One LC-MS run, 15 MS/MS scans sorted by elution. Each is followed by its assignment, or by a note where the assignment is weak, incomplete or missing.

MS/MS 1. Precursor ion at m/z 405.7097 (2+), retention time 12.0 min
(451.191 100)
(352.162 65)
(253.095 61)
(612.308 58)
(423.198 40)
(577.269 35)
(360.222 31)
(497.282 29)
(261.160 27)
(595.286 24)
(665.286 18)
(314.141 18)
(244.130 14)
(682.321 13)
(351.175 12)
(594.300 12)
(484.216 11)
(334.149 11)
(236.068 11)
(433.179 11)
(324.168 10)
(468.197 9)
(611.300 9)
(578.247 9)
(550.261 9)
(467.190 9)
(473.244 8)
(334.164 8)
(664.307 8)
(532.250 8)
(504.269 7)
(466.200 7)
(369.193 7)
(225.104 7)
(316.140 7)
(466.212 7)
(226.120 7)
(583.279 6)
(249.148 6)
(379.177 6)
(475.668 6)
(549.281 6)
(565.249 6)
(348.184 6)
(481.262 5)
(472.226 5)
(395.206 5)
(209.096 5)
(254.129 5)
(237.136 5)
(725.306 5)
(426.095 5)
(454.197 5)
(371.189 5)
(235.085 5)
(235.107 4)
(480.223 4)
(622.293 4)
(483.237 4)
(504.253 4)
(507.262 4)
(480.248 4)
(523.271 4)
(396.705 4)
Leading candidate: [Formyl]-AVDHVNK (confidence 85%)
Modifications: formylation on the N-terminus | Order not fixed by the main ion series: A1-V2
Explained peaks: y2-NH3 = 244.130 | y4++ = 249.148 | y2 = 261.160 | internal-HVN = 351.175 | internal-VDH = 352.162 | y3 = 360.222 | p-H2O++ = 396.705 | a4 = 423.198 | b4-H2O = 433.179 | b4 = 451.191 | internal-DHVN = 466.200 | y4-NH3 = 480.248 | y4 = 497.282 | b5-H2O = 532.250 | b5 = 550.261 | y5-H2O = 594.300 | y5-NH3 = 595.286 | y5 = 612.308 | b6 = 664.307

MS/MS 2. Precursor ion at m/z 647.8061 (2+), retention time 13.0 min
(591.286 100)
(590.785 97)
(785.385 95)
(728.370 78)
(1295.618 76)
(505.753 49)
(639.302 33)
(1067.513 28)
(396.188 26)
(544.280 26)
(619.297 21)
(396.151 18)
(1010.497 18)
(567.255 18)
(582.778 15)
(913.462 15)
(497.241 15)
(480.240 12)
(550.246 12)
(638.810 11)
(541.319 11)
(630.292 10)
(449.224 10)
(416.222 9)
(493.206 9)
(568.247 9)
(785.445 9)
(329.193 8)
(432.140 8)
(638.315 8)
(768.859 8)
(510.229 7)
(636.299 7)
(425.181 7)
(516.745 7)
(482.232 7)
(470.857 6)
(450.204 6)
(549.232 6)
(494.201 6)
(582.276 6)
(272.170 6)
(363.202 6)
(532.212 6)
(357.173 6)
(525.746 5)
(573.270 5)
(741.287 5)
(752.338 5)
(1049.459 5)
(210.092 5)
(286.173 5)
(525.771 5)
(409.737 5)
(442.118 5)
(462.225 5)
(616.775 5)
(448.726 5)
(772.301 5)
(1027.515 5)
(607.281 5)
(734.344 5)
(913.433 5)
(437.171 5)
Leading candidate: GGP[Oxidation]GPQGPSGASGPR (confidence 90%)
Modifications: oxidation on P3 | Order not fixed by the main ion series: P5-Q6, P8-S9, G10-A11, P14-R15
Explained peaks: y2 = 272.170 | y3 = 329.193 | internal-P[Oxidation]GPQ = 396.188 | y4 = 416.222 | a6 = 482.232 | b6-NH3 = 493.206 | y11-NH3++ = 497.241 | y11++ = 505.753 | b6 = 510.229 | y12-NH3++ = 525.746 | y6 = 544.280 | b7-H2O = 549.232 | b7 = 567.255 | y13-NH3++ = 582.276 | y13++ = 590.785 | y13++ M+1 = 591.286 | y14++ = 619.297 | p-H2O++ = 638.810 | p-NH3++ = 639.302 | y8 = 728.370 | y9 = 785.385 | y11 = 1010.497 | y12 = 1067.513

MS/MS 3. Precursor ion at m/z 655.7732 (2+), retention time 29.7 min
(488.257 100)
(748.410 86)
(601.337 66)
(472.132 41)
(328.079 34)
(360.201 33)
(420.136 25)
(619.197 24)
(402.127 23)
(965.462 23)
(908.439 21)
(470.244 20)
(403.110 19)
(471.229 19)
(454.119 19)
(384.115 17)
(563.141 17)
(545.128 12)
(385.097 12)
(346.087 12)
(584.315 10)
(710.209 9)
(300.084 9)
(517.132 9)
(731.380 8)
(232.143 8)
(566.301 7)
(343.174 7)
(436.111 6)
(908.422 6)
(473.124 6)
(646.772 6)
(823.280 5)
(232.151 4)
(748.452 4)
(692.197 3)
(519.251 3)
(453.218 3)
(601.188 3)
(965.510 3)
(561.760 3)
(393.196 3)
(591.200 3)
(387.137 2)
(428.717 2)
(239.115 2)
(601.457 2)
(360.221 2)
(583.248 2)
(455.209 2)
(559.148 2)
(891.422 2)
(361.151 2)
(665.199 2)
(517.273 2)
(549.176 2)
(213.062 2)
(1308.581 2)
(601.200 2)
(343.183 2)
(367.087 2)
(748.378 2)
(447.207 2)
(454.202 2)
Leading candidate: [Formyl]-DSDGC[Carbamidomethyl]FIQQGR (confidence 80%)
Explained peaks: y2 = 232.143 | b3-H2O = 328.079 | y3-NH3 = 343.174 | b3 = 346.087 | y3 = 360.201 | b4-H2O = 385.097 | b4 = 403.110 | y4-H2O = 470.244 | y4-NH3 = 471.229 | y4 = 488.257 | internal-FIQQ = 517.273 | b5-H2O = 545.128 | b5 = 563.141 | y5-NH3 = 584.315 | y5 = 601.337 | p-H2O++ = 646.772 | b6-H2O = 692.197 | b6 = 710.209 | y6-NH3 = 731.380 | y6 = 748.410 | y7-NH3 = 891.422 | y7 = 908.439 | y8 = 965.462

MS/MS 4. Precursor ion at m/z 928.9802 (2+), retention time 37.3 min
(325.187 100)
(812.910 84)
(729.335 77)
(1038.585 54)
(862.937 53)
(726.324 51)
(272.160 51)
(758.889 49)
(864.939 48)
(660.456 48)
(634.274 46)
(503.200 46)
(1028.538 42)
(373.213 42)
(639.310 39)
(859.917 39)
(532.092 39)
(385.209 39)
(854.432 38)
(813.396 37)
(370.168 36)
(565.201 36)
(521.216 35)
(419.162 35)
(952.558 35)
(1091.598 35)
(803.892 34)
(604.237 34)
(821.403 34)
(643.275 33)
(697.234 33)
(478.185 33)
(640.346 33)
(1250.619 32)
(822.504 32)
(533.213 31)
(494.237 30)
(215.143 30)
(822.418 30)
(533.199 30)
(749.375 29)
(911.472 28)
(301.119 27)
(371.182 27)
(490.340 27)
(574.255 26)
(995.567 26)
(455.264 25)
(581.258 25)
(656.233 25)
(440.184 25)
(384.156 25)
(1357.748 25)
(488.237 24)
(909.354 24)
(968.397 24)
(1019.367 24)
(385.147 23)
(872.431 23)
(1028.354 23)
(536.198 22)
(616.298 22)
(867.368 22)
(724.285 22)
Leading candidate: LTQSADMASEYAVTLKK at M+1 (confidence 35%)
Explained peaks: b2 = 215.143 | internal-AVT = 272.160 | b3-H2O = 325.187 | internal-MASE = 419.162 | b6 = 616.298 | b7-H2O = 729.335 | y15-NH3++ = 812.910 | y15++ = 821.403 | y7 = 822.504 | y16-H2O++ = 862.937 | y9 = 1038.585 | y10-H2O = 1091.598

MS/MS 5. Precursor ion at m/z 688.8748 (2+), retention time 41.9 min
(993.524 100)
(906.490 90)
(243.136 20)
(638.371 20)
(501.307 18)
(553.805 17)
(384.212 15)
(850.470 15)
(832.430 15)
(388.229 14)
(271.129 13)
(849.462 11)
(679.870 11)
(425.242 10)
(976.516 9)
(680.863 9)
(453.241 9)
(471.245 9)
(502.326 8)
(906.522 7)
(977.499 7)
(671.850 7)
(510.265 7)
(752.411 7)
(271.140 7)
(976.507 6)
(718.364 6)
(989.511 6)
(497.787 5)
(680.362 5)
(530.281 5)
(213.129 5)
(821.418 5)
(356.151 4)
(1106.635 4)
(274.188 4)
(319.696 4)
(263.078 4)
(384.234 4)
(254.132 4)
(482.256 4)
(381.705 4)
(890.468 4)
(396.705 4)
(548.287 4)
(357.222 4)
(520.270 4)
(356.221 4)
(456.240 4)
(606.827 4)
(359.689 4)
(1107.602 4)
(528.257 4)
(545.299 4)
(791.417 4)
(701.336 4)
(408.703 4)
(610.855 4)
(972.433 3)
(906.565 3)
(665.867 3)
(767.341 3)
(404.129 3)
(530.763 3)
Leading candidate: [Formyl]-ELLSGPNHINVR (confidence 85%)
Modifications: formylation on the N-terminus | Order not fixed by the main ion series: E1-L2, V11-R12
Explained peaks: a2 = 243.136 | b2 = 271.129 | y2 = 274.188 | a3 = 356.221 | b3 = 384.212 | y3 = 388.229 | y7++ = 425.242 | b4-H2O = 453.241 | b4 = 471.245 | y4 = 501.307 | b5-H2O = 510.265 | b5 = 528.257 | y10-NH3++ = 545.299 | y10++ = 553.805 | y5 = 638.371 | p-H2O++ = 679.870 | p-NH3++ = 680.362 | y6 = 752.411 | y7-NH3 = 832.430 | y7 = 849.462 | y8 = 906.490 | y9-NH3 = 976.507 | b9 = 989.511 | y9 = 993.524

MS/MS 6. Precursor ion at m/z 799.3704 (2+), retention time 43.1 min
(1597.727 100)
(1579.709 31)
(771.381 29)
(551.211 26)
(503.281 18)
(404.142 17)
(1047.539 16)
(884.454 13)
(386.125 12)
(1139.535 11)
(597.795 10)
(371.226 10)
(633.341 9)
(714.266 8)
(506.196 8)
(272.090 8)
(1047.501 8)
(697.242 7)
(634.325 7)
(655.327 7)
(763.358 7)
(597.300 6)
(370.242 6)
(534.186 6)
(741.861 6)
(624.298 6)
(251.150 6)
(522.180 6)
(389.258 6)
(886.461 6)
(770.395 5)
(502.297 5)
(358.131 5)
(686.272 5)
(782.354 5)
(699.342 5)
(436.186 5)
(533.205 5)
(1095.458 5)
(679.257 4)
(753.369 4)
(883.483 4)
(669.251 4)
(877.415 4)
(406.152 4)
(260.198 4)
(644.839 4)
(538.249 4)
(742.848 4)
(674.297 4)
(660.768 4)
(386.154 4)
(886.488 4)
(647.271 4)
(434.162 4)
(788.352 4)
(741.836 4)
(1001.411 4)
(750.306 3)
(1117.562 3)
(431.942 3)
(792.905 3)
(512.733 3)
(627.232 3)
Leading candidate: DSSNFYLHMN[Deamidated]QLK (confidence 80%) or DSSNFYLHMNQ[Deamidated]LK (confidence 15%)
The site of the modification is ambiguous.
Explained peaks, taking the likeliest candidate: y2 = 260.198 | b3-H2O = 272.090 | y3-NH3 = 371.226 | b4-H2O = 386.125 | b4 = 404.142 | internal-SSNF = 436.186 | y4 = 503.281 | b5-H2O = 533.205 | b5-NH3 = 534.186 | b5 = 551.211 | y9++ = 597.795 | y5 = 634.325 | b11-H2O++ = 660.768 | b6-NH3 = 697.242 | b6 = 714.266 | y12++ = 741.861 | y6 = 771.381 | y7 = 884.454 | y8 = 1047.539 | b9 = 1095.458 | p = 1597.727

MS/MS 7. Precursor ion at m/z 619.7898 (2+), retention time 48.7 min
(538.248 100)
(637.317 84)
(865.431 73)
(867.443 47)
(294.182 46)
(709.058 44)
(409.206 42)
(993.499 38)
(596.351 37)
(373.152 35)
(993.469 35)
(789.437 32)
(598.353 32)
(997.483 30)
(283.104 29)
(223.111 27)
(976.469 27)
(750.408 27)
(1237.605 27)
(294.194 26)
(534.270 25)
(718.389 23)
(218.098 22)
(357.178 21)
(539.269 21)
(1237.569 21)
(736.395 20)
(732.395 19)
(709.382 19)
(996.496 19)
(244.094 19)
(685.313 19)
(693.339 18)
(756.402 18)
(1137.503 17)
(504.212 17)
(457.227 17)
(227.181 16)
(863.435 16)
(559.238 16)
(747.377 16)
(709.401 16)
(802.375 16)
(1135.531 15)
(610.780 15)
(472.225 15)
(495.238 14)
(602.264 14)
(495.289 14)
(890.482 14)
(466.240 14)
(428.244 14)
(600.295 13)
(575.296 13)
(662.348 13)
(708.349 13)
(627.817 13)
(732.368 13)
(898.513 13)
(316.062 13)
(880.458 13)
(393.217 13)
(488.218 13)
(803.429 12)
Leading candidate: no reliable match

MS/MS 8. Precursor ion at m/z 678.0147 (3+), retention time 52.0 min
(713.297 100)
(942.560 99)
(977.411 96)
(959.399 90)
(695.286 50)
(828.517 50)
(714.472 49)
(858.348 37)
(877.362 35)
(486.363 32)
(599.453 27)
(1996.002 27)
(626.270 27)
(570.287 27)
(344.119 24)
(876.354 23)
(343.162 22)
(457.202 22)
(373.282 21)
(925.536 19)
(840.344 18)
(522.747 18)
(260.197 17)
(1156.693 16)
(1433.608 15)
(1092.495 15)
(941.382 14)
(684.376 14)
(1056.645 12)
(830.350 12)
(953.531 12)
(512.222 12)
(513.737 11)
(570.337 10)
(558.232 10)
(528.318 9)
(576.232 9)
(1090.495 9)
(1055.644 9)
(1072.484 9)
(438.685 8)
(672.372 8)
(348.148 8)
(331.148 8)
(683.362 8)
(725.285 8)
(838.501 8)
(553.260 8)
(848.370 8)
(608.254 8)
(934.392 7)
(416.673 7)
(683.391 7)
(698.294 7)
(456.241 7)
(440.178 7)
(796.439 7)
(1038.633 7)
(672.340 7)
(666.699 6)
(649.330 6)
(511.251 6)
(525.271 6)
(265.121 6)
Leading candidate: no confident match

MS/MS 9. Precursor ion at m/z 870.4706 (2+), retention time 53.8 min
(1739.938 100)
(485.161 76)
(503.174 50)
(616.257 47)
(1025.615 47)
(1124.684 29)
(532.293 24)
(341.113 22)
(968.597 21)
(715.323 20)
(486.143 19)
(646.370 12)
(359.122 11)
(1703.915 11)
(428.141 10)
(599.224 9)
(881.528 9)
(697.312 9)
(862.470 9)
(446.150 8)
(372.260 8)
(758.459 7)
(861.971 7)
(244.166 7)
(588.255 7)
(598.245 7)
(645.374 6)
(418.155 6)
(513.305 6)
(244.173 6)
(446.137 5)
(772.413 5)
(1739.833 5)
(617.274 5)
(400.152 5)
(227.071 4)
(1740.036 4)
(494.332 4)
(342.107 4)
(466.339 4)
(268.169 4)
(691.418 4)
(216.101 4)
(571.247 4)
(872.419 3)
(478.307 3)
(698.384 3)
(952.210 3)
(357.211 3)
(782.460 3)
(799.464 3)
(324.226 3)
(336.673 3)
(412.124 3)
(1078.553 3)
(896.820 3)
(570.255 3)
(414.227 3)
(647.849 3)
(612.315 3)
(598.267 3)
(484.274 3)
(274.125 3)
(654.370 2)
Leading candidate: [Formyl]-DTNSGLVGPLLIC[Carbamidomethyl]KPK (confidence 85%)
Modifications: formylation on the N-terminus and carbamidomethylation on C13 | Order not fixed by the main ion series: D1-N3, P9-L10, P15-K16
Explained peaks: y2 = 244.166 | internal-PLL = 324.226 | b3-H2O = 341.113 | internal-SGLV = 357.211 | b3 = 359.122 | y3 = 372.260 | a4 = 418.155 | b4-H2O = 428.141 | b4 = 446.150 | b5-H2O = 485.161 | b5-NH3 = 486.143 | b5 = 503.174 | y9++ = 513.305 | y4 = 532.293 | b6-H2O = 598.245 | b6-NH3 = 599.224 | b6 = 616.257 | y5 = 645.374 | y13++ = 691.418 | b7-H2O = 697.312 | b7 = 715.323 | y6 = 758.459 | y8 = 968.597 | y9 = 1025.615 | b11-NH3 = 1078.553 | y10 = 1124.684 | p = 1739.938

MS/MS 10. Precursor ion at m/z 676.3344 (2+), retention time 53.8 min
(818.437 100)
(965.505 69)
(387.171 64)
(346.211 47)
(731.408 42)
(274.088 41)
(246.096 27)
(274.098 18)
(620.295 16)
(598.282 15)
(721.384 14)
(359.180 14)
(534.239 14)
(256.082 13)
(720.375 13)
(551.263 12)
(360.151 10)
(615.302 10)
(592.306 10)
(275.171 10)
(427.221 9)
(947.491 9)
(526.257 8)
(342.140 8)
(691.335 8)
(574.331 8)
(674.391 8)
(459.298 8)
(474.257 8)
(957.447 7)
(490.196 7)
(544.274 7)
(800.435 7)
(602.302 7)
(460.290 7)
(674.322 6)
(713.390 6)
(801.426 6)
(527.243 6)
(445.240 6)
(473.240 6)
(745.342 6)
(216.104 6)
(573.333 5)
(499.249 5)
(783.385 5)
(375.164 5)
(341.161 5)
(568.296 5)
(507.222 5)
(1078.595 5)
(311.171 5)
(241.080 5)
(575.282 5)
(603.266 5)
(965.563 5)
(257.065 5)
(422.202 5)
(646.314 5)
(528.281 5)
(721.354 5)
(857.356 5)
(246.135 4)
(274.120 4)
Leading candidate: [Formyl]-NMLFSGTNIAAGK (confidence 90%)
Modifications: formylation on the N-terminus | Order not fixed by the main ion series: N1-M2, A11-K13
Explained peaks: b2 = 274.088 | y3 = 275.171 | y4 = 346.211 | a3 = 359.180 | internal-SGTN = 360.151 | b3 = 387.171 | y5 = 459.298 | y10-H2O++ = 474.257 | b4 = 534.239 | y6 = 573.333 | b5-H2O = 603.266 | y7 = 674.391 | y8-H2O = 713.390 | y8 = 731.408 | y9-H2O = 800.435 | y9-NH3 = 801.426 | y9 = 818.437 | y10-H2O = 947.491 | y10 = 965.505 | y11 = 1078.595

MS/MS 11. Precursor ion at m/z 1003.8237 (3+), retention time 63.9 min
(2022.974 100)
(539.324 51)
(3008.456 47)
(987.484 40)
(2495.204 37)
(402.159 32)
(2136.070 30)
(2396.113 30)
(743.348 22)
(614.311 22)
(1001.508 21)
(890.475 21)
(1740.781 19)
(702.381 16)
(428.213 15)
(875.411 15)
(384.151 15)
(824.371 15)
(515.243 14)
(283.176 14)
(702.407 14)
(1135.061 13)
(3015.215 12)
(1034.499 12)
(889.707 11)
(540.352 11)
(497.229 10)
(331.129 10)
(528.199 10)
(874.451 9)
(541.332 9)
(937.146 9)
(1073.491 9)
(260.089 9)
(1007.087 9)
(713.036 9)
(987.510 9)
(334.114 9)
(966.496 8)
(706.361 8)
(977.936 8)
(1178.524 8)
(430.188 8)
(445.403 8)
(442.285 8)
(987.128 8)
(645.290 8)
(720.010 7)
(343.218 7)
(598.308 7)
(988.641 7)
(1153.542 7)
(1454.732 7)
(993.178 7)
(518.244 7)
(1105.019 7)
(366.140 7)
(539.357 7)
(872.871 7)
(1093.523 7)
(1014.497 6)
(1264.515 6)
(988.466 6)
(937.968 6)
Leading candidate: no reliable match

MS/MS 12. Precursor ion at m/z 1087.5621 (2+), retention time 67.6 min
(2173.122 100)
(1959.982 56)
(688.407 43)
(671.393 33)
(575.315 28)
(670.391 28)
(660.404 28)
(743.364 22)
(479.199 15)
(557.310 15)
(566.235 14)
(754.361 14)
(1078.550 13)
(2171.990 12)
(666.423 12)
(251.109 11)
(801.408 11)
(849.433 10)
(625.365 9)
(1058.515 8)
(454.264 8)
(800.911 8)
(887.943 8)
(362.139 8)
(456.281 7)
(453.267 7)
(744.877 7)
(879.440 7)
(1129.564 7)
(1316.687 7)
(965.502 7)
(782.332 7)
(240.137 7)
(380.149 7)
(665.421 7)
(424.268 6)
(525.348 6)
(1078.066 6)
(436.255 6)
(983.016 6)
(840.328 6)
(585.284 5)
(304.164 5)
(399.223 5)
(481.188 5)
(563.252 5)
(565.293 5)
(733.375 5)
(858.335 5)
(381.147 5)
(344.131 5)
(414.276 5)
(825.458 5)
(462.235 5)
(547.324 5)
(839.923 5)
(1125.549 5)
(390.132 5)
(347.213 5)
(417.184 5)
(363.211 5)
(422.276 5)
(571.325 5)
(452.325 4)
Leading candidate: FVGLGTLPMQAPDLAVQEMR at M+1 (confidence 85%)
Modifications: none | Order not fixed by the main ion series: F1-G3, L4-T6, P8-Q10, P12-L14, A15-V16, Q17-R20
Explained peaks: b3 = 304.164 | internal-DLAV = 399.223 | y3-H2O = 417.184 | a6 = 547.324 | b6-H2O = 557.310 | y4 = 563.252 | y10++ = 565.293 | b6 = 575.315 | a7 = 660.404 | b7-H2O = 670.391 | b7-H2O M+1 = 671.393 | b7 = 688.407 | y6 = 733.375 | y13++ = 743.364 | y9 = 1058.515 | p-H2O++ = 1078.066 | p-NH3++ = 1078.550 | y10 = 1129.564 | p = 2173.122

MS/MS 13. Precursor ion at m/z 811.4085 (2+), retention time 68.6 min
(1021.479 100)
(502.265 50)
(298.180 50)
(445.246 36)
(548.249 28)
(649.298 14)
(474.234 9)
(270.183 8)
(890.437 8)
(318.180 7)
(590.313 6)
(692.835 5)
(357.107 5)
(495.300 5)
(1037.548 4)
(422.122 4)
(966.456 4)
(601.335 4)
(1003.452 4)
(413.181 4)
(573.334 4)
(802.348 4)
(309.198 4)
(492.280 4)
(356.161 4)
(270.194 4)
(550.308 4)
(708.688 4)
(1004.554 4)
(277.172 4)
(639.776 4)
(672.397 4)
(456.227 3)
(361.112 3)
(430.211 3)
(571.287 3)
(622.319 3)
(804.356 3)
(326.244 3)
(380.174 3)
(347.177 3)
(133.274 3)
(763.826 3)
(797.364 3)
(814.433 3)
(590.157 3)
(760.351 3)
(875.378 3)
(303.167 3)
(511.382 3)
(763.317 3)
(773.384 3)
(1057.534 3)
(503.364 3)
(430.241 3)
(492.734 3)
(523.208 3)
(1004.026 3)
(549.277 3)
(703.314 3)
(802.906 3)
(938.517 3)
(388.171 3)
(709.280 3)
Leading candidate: [Formyl]-GVLFGVPGAFTPGC[Carbamidomethyl]SK (confidence 40%)
Explained peaks: a3 = 270.183 | b3 = 298.180 | internal-LFG = 318.180 | b4 = 445.246 | internal-PGAFT = 474.234 | b5 = 502.265 | y5 = 548.249 | internal-PGAFTP = 571.287 | b6 = 601.335 | y6 = 649.298 | y10 = 1021.479

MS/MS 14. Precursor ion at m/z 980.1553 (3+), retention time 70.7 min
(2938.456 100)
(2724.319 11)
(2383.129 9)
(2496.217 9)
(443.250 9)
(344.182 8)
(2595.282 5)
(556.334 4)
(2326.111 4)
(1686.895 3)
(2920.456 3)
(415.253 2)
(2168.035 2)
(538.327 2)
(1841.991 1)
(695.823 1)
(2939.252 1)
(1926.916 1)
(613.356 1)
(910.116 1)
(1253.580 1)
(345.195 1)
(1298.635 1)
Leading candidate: TIEVIGGTELHDATIHGVEMLYAAQRN (confidence 60%)
Explained peaks: b3 = 344.182 | a4 = 415.253 | b4 = 443.250 | b5-H2O = 538.327 | b5 = 556.334 | b6 = 613.356 | y19 = 2168.035 | y21 = 2326.111 | y22 = 2383.129 | y23 = 2496.217 | y24 = 2595.282 | y25 = 2724.319 | p = 2938.456

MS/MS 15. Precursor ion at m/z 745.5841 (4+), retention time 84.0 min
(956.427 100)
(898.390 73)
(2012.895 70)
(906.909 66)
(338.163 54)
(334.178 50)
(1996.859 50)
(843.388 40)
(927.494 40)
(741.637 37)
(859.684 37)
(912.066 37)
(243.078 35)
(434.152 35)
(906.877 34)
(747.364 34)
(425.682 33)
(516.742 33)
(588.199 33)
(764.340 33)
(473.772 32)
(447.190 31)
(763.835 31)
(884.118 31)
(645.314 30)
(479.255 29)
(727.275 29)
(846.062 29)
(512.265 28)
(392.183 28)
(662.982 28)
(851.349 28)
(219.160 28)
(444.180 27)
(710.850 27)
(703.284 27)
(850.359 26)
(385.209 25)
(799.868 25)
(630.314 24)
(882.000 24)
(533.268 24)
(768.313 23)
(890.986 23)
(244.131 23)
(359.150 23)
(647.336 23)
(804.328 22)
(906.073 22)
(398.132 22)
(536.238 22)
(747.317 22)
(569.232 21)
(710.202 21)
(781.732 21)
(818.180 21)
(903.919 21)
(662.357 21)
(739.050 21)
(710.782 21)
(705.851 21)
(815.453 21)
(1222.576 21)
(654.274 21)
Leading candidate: unidentified

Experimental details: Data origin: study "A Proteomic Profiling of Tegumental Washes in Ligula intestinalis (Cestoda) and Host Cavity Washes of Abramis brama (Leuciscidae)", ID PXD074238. The study characterises the host–parasite interface between Ligula intestinalis plerocercoids and their fish host, the common bream. Proteomes of tegumental washes from the parasite surface and of body cavity washes from infected and uninfected bream were compared, with each sample run in duplicate. Sample details: extract: PBS wash with protease inhibitors. The protein sample was treated with trypsin for digestion. Acquired on timsTOF Pro.